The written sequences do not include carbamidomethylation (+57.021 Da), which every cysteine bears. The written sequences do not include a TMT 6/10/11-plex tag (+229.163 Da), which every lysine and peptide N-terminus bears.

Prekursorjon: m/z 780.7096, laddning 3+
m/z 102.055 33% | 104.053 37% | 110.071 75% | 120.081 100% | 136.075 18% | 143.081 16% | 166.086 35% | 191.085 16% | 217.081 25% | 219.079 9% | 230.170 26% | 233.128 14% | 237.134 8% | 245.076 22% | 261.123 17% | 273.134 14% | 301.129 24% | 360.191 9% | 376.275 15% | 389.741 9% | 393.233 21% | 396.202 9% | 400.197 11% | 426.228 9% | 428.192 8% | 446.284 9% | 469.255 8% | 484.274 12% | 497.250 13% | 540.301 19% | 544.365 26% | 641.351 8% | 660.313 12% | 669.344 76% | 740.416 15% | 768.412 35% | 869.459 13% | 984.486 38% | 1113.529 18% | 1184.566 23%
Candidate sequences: {"YFEVTDEAPYVHYLSMF": "confident, 99%"}
Mass error: +2.0 ppm
Explained intensity: 87%
Protein: Coronin (CORO1A, A0A669B4B6)
Taxon: Oreochromis niloticus
Peak assignments:
m/z 102.055 33% (immonium E) | 104.053 37% (immonium M) | 110.071 75% (immonium H) | 120.081 100% (immonium F) | 136.075 18% (immonium Y) | 143.081 16% (?) | 166.086 35% (y1) | 191.085 16% (internal SM-CO) | 217.081 25% (internal TD) | 219.079 9% (internal SM) | 230.170 26% (tag ion) | 233.128 14% (internal PY-CO) | 237.134 8% (internal VH) | 245.076 22% (internal DE) | 261.123 17% (internal PY) | 273.134 14% (internal HY-CO) | 301.129 24% (internal HY) | 360.191 9% (internal PYV) | 376.275 15% (?) | 389.741 9% (?) | 393.233 21% (b1) | 396.202 9% (?) | 400.197 11% (internal YVH) | 426.228 9% (?) | 428.192 8% (?) | 446.284 9% (?) | 469.255 8% (?) | 484.274 12% (?) | 497.250 13% (internal PYVH) | 540.301 19% (b2) | 544.365 26% (?) | 641.351 8% (a3) | 660.313 12% (internal PYVHY) | 669.344 76% (b3) | 740.416 15% (a4) | 768.412 35% (b4) | 869.459 13% (b5) | 984.486 38% (b6) | 1113.529 18% (b7) | 1184.566 23% (b8)

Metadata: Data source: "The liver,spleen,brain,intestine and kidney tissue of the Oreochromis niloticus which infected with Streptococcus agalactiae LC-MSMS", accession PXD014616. The sample was obtained from Oreochromis niloticus niloticus. The peptides result from digestion with trypsin. Data were collected with HCD fragmentation on Q Exactive.